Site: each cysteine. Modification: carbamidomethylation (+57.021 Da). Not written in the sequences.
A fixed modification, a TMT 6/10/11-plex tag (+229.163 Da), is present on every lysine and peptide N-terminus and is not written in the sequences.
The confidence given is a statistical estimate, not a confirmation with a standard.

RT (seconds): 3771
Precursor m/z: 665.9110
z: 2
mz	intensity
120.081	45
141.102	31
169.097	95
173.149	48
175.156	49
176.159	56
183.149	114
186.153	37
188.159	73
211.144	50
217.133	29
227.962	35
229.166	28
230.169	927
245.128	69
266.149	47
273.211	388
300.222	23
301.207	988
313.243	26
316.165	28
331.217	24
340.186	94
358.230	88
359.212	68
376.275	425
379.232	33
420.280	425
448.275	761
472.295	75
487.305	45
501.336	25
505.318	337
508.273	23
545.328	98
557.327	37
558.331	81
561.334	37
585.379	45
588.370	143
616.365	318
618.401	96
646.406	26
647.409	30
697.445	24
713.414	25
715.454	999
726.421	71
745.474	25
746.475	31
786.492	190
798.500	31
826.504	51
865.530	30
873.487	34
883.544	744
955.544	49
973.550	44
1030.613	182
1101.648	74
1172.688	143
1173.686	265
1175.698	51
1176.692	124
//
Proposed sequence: AFPAPIEK (99%)
Modified residues: only the fixed ones; Matched intensity: 82%; Cleavages seen: 7 of 7; Precursor neutral mass: 1329.807 Da; Peptide ends: one end was not made by the enzyme; Order not shown by the fragments: none
Interpreted peaks: Imm-F 120.081, PA-CO internal 141.102, PA internal 169.097, PI-CO internal 183.149, PI internal 211.144, FP-CO internal 217.133, whole tag 230.169, FP internal 245.128, PAP internal 266.149, a1 273.211, b1 301.207, FPA internal 316.165, PIE internal 340.186, y4²⁺ 358.230, y1 376.275, PAPI internal 379.232, a2 420.280, b2 448.275, y2-H2O 487.305, y2 505.318, PAPIE internal 508.273, b3 545.328, a4 588.370, b4 616.365, y3 618.401, y4-H2O 697.445, b5 713.414, y4 715.454, y5 786.492, b6 826.504, y6-H2O 865.530, y6 883.544, b7 955.544, y7 1030.613

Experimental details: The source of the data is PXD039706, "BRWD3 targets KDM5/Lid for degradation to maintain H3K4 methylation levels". Sample organism: Drosophila melanogaster. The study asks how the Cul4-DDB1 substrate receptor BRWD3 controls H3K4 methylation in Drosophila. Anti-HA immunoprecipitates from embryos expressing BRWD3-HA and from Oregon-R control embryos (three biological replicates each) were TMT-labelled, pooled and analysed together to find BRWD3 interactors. enzyme=trypsin. Instrument: Orbitrap Fusion, HCD.